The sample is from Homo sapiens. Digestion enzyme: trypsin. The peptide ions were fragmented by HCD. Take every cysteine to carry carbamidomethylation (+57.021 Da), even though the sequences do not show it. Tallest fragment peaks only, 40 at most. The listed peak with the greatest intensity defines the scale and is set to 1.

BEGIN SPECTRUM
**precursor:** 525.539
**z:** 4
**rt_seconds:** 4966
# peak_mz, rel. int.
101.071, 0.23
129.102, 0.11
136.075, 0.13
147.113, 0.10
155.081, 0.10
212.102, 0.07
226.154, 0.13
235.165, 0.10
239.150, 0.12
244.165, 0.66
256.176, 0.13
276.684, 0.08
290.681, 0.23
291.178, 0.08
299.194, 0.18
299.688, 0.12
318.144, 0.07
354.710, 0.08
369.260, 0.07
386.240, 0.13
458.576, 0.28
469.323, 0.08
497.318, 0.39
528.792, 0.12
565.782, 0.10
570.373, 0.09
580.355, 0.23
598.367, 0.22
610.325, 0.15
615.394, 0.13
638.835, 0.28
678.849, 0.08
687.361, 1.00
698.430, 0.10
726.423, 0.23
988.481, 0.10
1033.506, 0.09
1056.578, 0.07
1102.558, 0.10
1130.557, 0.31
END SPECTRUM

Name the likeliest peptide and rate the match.
VRIQTQPGYANTLRDAAPK [secure]

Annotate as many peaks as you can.
101.071 = immonium Q; 129.102 = y1-H2O; 136.075 = immonium Y; 147.113 = y1; 155.081 = int. PG; 226.154 = y2-H2O; 239.150 = b2-NH3; 244.165 = y2; 256.176 = b2; 290.681 = b5-H2O^2; 299.688 = b5^2; 318.144 = int. PGY; 354.710 = b6-H2O^2; 369.260 = b3; 386.240 = y4; 458.576 = y13^3; 469.323 = a4; 497.318 = b4; 528.792 = y10^2; 570.373 = a5; 580.355 = b5-H2O; 598.367 = b5; 610.325 = y11^2; 638.835 = y12^2; 678.849 = y13-NH3^2; 687.361 = y13^2; 698.430 = a6; 726.423 = b6; 1056.578 = y10

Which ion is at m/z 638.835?
m/z 638.835 is due to y12^2, that is, the last 12 residues (GYANTLRDAAPK), charge 2+.